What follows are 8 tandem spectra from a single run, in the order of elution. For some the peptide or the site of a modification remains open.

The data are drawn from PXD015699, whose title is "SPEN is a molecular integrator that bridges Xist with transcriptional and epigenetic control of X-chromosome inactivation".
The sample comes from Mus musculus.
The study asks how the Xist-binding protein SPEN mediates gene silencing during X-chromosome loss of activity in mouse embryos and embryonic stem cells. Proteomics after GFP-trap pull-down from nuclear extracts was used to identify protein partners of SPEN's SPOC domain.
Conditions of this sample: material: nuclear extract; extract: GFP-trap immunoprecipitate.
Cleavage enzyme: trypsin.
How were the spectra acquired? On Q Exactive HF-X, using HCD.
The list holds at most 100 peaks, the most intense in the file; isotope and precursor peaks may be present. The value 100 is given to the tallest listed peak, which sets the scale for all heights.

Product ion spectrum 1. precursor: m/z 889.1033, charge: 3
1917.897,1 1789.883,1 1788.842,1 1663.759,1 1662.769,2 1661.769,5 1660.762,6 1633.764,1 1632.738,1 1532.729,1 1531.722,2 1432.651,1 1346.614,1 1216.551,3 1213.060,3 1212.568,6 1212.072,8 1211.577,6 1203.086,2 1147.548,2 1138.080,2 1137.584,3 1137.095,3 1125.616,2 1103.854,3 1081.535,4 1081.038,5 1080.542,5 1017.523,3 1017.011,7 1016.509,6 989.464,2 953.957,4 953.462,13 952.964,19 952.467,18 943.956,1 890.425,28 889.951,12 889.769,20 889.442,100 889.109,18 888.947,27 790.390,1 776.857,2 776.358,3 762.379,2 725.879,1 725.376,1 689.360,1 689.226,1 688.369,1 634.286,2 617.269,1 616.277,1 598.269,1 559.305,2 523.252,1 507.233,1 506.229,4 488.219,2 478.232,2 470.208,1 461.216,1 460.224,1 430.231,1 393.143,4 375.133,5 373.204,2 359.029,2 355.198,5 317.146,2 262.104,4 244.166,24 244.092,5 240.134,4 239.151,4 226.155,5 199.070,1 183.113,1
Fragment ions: 244.166: y2; 952.964: y17++ M+1; 889.109: precursor+++; 952.467: y17++; 953.462: y17++ M+2; 1212.072: b22++ M+1; 1017.011: y18++ M+1; 1016.509: y18++; 1211.577: b22++; 1212.568: b22++ M+2; 244.092: b3-H2O; 375.133: b4-H2O; 226.155: y2-H2O; 1080.542: y19++; 355.198: y3-H2O; 1081.038: y19++ M+1; 506.229: b5; 1081.535: y19++ M+2; 393.143: b4; 262.104: b3; 953.957: y17++ M+3; 1137.095: y20++; 1216.551: y11; 1213.060: b22++ M+3; 488.219: b5-H2O; 478.232: a5; 373.204: y3; 634.286: b6; 559.305: y5; 762.379: b7; 989.464: b18++; 725.376: b13++; 943.956: y17-NH3++; 460.224: SMLQ internal; 725.879: b13++ M+1; 1788.842: y16-H2O; 507.233: b5 M+1; 616.277: b6-H2O; 617.269: b6-NH3
First choice: SSSMLQKPTAYVRPMDGQESVEPK, high
Elemental formula: C113H185N31O39S2
Intensity explained: 45%
Protein's organism: Mus musculus

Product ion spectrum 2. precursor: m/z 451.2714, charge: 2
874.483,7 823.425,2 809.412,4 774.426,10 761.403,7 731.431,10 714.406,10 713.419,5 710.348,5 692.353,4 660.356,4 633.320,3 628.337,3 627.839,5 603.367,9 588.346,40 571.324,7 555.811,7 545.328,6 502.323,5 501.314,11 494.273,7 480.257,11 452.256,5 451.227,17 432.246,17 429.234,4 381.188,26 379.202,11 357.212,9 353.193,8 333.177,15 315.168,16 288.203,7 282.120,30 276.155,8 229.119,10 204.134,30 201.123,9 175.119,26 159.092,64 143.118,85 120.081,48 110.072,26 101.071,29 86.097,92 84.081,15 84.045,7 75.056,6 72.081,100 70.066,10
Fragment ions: 72.081: imm V; 86.097: imm L/I; 432.246: y4; 315.168: y3-H2O; 333.177: y3; 84.081: imm K-NH3; 229.119: b2; 357.212: b3; 201.123: a2; 276.155: y2; 84.045: imm E-H2O; 545.328: y5
First choice: DLKLVGEK, moderate; else GIQTLLEK, very low
The fragments do not clearly separate these candidates.

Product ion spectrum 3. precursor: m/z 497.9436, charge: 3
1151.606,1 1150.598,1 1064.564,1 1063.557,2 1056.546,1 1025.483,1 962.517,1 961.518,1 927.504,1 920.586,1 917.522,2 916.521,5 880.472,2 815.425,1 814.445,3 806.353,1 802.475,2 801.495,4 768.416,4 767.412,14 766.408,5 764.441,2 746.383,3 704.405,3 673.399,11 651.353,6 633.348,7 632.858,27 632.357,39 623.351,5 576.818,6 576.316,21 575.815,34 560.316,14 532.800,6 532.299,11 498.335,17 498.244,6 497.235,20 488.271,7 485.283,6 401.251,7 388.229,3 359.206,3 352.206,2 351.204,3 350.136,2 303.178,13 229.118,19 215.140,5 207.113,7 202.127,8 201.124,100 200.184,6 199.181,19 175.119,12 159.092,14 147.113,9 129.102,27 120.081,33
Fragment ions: 201.124: a2; 632.357: y10++; 575.815: y9++; 120.081: imm F; 632.858: y10++ M+1; 576.316: y9++ M+1; 229.118: b2; 560.316: y4; 303.178: y2; 175.119: y1; 673.399: y5; 532.299: y8++; 202.127: a2 M+1; 401.251: y6++; 576.818: y9++ M+2; 532.800: y8++ M+1; 623.351: y10-H2O++; 916.521: y7; 801.495: y6; 917.522: y7 M+1; 350.136: SFD internal
First choice: DILSFDKIKEQR, very high
Elemental formula: C66H110N18O21
Intensity explained: 64%
Protein's organism: Mus musculus

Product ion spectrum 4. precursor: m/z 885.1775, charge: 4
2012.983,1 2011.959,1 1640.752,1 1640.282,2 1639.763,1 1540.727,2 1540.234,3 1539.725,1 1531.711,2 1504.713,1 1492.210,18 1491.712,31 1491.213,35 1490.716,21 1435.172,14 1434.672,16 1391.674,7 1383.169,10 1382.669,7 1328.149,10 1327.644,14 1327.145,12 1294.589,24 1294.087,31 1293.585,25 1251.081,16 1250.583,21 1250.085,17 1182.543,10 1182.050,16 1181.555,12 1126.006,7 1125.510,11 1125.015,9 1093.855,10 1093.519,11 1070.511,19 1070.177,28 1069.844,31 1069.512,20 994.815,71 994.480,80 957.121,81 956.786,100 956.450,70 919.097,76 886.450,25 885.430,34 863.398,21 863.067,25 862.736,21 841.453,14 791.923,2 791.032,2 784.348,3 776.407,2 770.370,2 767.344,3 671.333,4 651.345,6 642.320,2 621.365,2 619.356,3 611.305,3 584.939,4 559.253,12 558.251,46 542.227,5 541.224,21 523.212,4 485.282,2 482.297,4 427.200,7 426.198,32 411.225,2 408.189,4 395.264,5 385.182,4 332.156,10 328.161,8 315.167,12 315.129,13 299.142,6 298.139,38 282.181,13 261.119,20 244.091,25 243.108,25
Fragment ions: 956.786: b26+++ M+1; 957.121: b26+++ M+2; 956.450: b26+++; 558.251: y5; 298.139: PEA internal; 1491.213: b27++ M+1; 426.198: PEAQ internal; 1069.844: b29+++ M+1; 1491.712: b27++ M+2; 1294.087: b23++ M+1; 1070.177: b29+++ M+2; 1293.585: b23++; 243.108: y2-H2O; 244.091: y2-NH3; 863.067: b23+++ M+1; 1294.589: b23++ M+2; 1490.716: b27++; 1250.583: b22++ M+1; 541.224: y5-NH3; 863.398: b23+++ M+2; 862.736: b23+++; 261.119: y2; 1069.512: b29+++; 1070.511: b29+++ M+3; 1492.210: b27++ M+3; 1250.085: b22++; 1182.050: b21++ M+1; 1251.081: b22++ M+2; 282.181: PAL internal; 315.129: y3-NH3; 559.253: y5 M+1; 1181.555: b21++; 1125.510: b20++ M+1; 332.156: y3; 1182.543: b21++ M+2; 1125.015: b20++; 328.161: b3; 427.200: PEAQ internal M+1; 1126.006: b20++ M+2; 299.142: PEA internal M+1; 395.264: PALL internal; 542.227: y5-NH3 M+1; 385.182: b4; 671.333: y6; 784.348: b8; 767.344: b8-NH3; 411.225: LPEA internal
First choice: AQQGPSSQGKPAYFREEEEEIHSPALLPEAQN, high
Elemental formula: C153H233N43O54
Intensity explained: 68%
Protein's organism: Mus musculus

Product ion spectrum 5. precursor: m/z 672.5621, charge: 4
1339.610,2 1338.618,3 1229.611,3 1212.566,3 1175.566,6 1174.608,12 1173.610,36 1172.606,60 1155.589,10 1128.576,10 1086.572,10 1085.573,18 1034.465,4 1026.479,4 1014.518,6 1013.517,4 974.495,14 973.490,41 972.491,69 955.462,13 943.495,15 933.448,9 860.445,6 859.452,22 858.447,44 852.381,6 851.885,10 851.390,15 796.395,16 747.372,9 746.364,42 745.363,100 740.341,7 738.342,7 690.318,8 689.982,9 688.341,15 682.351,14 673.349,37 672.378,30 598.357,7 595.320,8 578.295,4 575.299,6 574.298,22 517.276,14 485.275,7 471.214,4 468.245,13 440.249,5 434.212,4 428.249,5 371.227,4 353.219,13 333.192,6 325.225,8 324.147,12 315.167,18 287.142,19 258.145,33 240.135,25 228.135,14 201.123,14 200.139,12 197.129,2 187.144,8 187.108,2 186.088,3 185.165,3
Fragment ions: 287.142: b2; 796.395: y7; 851.390: y14++; 682.351: y6; 851.885: y14++ M+1; 933.448: y8; 689.982: y17+++; 595.320: y5; 690.318: y17+++ M+1; 738.342: y12++; 852.381: y14++ M+2; 1175.566: y10; 578.295: y5-NH3; 434.212: b3; 1034.465: y17++; 1338.618: y11
First choice: (+42.01)-MLFWHTQPEHYNQHNSGSYLR, very high
Elemental formula: C121H167N35O34S
Intensity explained: 14%
Protein's organism: Mus musculus

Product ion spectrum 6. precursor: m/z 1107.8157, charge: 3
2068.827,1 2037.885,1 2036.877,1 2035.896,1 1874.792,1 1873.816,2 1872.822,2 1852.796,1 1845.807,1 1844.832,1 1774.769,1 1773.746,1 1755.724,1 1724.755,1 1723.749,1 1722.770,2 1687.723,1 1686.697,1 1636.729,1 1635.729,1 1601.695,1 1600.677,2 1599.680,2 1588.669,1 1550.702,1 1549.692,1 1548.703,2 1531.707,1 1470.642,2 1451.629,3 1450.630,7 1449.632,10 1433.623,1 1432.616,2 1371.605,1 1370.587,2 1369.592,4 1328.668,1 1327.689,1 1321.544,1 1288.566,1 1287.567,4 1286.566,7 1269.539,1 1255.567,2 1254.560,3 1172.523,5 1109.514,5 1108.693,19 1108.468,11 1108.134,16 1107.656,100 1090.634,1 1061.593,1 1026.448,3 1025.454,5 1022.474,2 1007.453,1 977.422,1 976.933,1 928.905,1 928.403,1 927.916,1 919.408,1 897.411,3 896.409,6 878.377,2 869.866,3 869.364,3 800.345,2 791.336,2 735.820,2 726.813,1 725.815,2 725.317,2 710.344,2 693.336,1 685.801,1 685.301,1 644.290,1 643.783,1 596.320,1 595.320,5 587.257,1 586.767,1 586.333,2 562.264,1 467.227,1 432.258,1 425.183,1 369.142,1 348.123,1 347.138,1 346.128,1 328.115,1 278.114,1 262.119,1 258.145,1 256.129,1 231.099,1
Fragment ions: 1449.632: y11; 1450.630: y11 M+1; 1286.566: y10; 896.409: y7; 595.320: y4; 1025.454: y8; 1172.523: y9; 1287.567: y10 M+1; 1369.592: b12; 1451.629: y11 M+2; 1254.560: b11; 897.411: y7 M+1; 1026.448: y8 M+1; 725.317: y11++; 1370.587: b12 M+1; 725.815: y11++ M+1; 1872.822: b17; 1599.680: b14; 1873.816: b17 M+1; 1432.616: y11-NH3; 735.820: b13++; 1600.677: b14 M+1; 1722.770: y14; 800.345: b14++; 878.377: b16-H2O++; 710.344: y5; 1022.474: b9; 1548.703: y12; 791.336: b14-H2O++; 1255.567: b11 M+1; 1470.642: b13; 1635.729: y13; 1636.729: y13 M+1; 1433.623: y11-NH3 M+1; 1269.539: y10-NH3; 685.301: b12++; 596.320: y4 M+1; 1288.566: y10 M+2; 1773.746: b16; 278.114: YN internal; 643.783: y10++; 928.403: b17-NH3++; 1007.453: y8-H2O; 2035.896: b18; 927.916: b17-H2O++; 432.258: y3; 685.801: b12++ M+1; 1755.724: b16-H2O; 1686.697: b15; 644.290: y10++ M+1; 976.933: y16++; 928.905: b17-NH3++ M+1; 231.099: TE internal; 348.123: TMD internal; 586.767: y9++; 328.115: DTE-H2O internal; 562.264: b10++; 587.257: b6-H2O; 258.145: y2-H2O; 425.183: YNF internal; 262.119: NF internal; 346.128: DTE internal
First choice: MGESSLRNFTMDTESSVYNFEGEDYREK, very high
Elemental formula: C140H209N37O53S2
Intensity explained: 41%
Protein's organism: Mus musculus

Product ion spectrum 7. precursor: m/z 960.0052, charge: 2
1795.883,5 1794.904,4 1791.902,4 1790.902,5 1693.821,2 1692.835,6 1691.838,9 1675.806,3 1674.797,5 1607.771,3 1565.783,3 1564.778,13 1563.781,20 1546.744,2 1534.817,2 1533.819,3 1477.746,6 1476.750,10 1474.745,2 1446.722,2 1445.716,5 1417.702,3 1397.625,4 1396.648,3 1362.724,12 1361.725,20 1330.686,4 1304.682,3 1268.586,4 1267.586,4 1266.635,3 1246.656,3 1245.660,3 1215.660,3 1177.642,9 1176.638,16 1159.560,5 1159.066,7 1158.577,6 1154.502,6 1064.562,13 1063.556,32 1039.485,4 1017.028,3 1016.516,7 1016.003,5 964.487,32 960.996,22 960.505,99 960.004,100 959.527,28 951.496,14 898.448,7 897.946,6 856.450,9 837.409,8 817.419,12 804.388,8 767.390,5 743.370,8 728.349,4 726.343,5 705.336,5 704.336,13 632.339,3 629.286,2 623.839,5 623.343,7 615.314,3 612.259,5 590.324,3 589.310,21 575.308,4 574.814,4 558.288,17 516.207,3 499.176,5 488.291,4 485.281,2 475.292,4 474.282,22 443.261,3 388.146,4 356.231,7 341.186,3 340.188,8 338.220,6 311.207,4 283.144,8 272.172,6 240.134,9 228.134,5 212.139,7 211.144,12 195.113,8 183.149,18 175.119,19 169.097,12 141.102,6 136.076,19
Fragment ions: 960.004: precursor++; 960.505: precursor++ M+1; 1063.556: y8; 964.487: y7; 474.282: y3; 589.310: y4; 1563.781: y13; 1361.725: y11; 175.119: y1; 558.288: b5; 1176.638: y9; 951.496: precursor-NH3++; 1064.562: y8 M+1; 704.336: y5; 1564.778: y13 M+1; 211.144: b2-NH3; 1362.724: y11 M+1; 817.419: y6; 1476.750: y12; 856.450: b8; 1177.642: y9 M+1; 1691.838: y14; 837.409: y14-H2O++; 743.370: b7; 356.231: b3; 1692.835: y14 M+1; 1477.746: y12 M+1; 338.220: b3-H2O; 1790.902: y15; 1674.797: y14-NH3; 228.134: VQ internal; 705.336: y5 M+1; 726.343: b7-NH3; 1445.716: b13; 1791.902: y15 M+1; 1330.686: b12; 388.146: QSDG internal; 615.314: b6; 1304.682: y10; 1675.806: y14-NH3 M+1; 1215.660: b11; 1565.783: y13 M+2; 443.261: b4; 1446.722: b13 M+1; 1546.744: y13-NH3
First choice: KVQSDGQIVFIDDWIR, very high
Elemental formula: C87H135N23O26
Intensity explained: 66%
Protein's organism: Mus musculus

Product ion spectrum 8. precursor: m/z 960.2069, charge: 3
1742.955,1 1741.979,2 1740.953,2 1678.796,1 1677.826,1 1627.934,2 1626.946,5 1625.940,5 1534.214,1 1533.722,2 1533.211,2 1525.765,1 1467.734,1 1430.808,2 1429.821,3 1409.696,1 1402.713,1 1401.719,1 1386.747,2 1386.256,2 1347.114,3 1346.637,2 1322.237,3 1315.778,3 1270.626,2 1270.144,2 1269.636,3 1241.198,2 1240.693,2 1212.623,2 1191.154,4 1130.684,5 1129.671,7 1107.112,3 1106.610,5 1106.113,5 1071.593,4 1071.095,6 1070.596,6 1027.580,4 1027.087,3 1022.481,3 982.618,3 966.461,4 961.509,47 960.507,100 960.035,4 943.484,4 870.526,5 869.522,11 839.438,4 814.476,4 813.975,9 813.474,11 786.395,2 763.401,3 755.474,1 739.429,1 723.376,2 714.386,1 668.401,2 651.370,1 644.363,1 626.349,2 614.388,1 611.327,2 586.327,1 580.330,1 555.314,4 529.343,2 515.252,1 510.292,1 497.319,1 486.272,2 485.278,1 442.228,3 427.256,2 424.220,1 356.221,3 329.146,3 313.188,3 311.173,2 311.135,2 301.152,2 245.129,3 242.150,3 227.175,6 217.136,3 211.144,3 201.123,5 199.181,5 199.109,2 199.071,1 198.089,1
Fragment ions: 813.474: y15++; 869.522: y8; 813.975: y15++ M+1; 1129.671: y10; 1070.596: y21++; 1071.095: y21++ M+1; 227.175: b2; 1106.113: y22++; 870.526: y8 M+1; 1106.610: y22++ M+1; 199.181: a2; 1625.940: y15; 1626.946: y15 M+1; 1130.684: y10 M+1; 1027.580: y20++ M+1; 1071.593: y21++ M+2; 814.476: y15++ M+2; 555.314: b5; 982.618: y9; 211.144: LP internal; 1107.112: y22++ M+2; 1429.821: y13; 329.146: EAQ internal; 1027.087: y20++; 442.228: LEAQ internal; 356.221: b3; 242.150: QL internal; 1315.778: y12; 313.188: AQL internal; 427.256: b4; 529.343: y5; 1740.953: y16; 668.401: b6; 311.135: EAQ-H2O internal; 311.173: PVN internal; 301.152: VNS internal; 739.429: b7; 651.370: b6-NH3
First choice: LLEAQLASGGVVDPVNSVFLPKDVALAR, very high
Elemental formula: C130H216N34O39
Intensity explained: 38%
Protein's organism: Mus musculus